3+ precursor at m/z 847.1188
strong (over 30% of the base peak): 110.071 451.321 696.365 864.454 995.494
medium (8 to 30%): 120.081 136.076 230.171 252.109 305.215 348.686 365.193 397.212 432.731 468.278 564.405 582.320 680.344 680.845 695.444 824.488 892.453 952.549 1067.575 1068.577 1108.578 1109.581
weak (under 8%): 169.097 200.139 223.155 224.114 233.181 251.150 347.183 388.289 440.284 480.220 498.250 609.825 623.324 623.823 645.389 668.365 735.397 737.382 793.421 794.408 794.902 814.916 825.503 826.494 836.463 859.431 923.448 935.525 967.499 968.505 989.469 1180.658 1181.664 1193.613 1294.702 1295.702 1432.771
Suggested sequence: (tmtpro)-YNNPAMLHNIDQEMLK(tmtpro) (99%)
Elemental formula: C99[13C]14H181N25[15N]4O32S2 | Precursor error: +4.9 ppm | Explained intensity: 78% | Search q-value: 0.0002 | Protein match: COP9 signalosome complex subunit 3 (COPS3, Q9UNS2) | Protein positions: 367-382 | Organism: Homo sapiens | Neutral mass: 2538.335 Da
Ions assigned: 110.071 = immonium H, 136.076 = immonium Y, 169.097 = internal-PA, 223.155 = internal-LH-CO, 224.114 = internal-HN-CO, 251.150 = internal-LH, 252.109 = internal-HN, 305.215 = cleaved tag, 365.193 = internal-LHN, 440.284 = a1, 451.321 = y1, 468.278 = b1, 480.220 = internal-HNID, 564.405 = y2, 582.320 = b2, 623.324 = b8++, 623.823 = b8++ 13C, 668.365 = a3, 680.344 = b9++, 680.845 = b9++ 13C, 695.444 = y3, 696.365 = b3, 793.421 = b4, 824.488 = y4, 836.463 = a5, 864.454 = b5, 935.525 = y5-NH3, 952.549 = y5, 967.499 = a6, 968.505 = a6 13C, 995.494 = b6, 1067.575 = y6, 1068.577 = y6 13C, 1108.578 = b7, 1109.581 = b7 13C, 1180.658 = y7, 1181.664 = y7 13C, 1294.702 = y8, 1295.702 = y8 13C

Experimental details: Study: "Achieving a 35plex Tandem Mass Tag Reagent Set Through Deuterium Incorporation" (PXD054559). Derived from Homo sapiens. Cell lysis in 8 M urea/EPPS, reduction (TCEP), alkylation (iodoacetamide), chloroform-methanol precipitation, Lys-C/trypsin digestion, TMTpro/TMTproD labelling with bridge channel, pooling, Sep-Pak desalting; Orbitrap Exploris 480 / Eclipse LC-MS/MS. Sample details: material: cells. Proteolytic enzyme: trypsin. Fragmentation type: HCD.